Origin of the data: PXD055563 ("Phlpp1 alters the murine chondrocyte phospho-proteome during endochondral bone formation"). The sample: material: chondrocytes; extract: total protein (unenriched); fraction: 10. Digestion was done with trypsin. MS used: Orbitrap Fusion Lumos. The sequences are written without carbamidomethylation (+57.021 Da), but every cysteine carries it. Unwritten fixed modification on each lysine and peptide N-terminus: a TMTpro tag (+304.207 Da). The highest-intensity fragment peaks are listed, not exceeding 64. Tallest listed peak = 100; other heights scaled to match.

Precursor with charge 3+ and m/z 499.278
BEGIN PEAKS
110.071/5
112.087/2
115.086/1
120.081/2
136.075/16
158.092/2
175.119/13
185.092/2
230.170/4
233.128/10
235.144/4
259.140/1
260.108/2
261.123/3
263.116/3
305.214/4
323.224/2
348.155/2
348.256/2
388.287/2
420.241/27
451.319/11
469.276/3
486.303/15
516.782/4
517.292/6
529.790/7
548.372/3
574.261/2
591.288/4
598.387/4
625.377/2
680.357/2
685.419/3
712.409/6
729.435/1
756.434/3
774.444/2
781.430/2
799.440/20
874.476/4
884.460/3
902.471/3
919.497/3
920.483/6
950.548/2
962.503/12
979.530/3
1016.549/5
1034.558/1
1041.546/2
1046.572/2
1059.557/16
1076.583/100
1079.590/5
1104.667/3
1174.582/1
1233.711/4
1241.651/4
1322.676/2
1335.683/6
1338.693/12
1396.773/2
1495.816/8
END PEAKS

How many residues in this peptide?
Peptide length = 10 residues.

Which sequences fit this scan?
DPYSSRPLTR
How sure: secure
Could also be: nothing close

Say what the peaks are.
y1 (175.119), y4 (486.303), y6 (729.435), y8 (979.530), y9 (1076.583), b1 (420.241), b2 (517.292), b3 (680.357), y1-17 (158.092), y2-17 (259.140), y4-17 (469.276), y4-17(2+) (235.144), y5-17 (625.377), y6-17 (712.409), y7-17 (799.440), y8-17 (962.503), y9-17 (1059.557), y9-18(2+) (529.790), precursor (1495.816), internal PY-28 (233.128), internal PY (261.123), internal PYS (348.155), internal PYSSR (591.288), imm. R-17 (112.087), imm. Y (136.075), intact tag (305.214)